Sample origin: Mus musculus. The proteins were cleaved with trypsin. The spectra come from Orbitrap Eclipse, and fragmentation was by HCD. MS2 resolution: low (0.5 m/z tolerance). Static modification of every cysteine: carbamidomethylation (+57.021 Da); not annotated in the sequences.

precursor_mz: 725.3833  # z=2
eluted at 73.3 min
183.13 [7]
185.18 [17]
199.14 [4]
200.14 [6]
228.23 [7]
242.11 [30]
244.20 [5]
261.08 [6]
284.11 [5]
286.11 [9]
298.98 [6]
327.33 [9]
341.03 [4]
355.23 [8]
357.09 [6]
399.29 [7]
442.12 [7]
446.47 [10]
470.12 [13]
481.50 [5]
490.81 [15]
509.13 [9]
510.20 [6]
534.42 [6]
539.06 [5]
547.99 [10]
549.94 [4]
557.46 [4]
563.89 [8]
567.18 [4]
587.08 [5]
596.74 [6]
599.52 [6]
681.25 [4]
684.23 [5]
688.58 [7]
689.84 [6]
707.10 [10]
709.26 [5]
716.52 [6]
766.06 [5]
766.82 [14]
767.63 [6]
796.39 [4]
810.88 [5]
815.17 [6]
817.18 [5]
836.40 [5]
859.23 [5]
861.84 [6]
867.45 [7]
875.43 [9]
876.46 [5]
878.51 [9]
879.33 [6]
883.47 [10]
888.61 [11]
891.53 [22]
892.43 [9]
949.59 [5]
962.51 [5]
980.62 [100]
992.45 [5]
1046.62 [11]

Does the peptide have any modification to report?
None.

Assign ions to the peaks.
261.08: y3
509.13: y5
709.26: y7
796.39: y8
883.47: y9
980.62: y10
490.81: y10^2+
185.18: b2
242.11: b3
355.23: b4
470.12: b5
567.18: b6
244.20: y3-17
962.51: y10-18
327.33: a4

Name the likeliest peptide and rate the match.
ALGLDPSSSITFGGK
Conf.: 99%

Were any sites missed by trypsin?
Zero missed sites.

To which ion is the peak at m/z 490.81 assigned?
Assignment for m/z 490.81: y10^2+, i.e. the last 10 residues (PSSSITFGGK), charge 2+.

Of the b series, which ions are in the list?
b2, b3, b4, b5 and b6.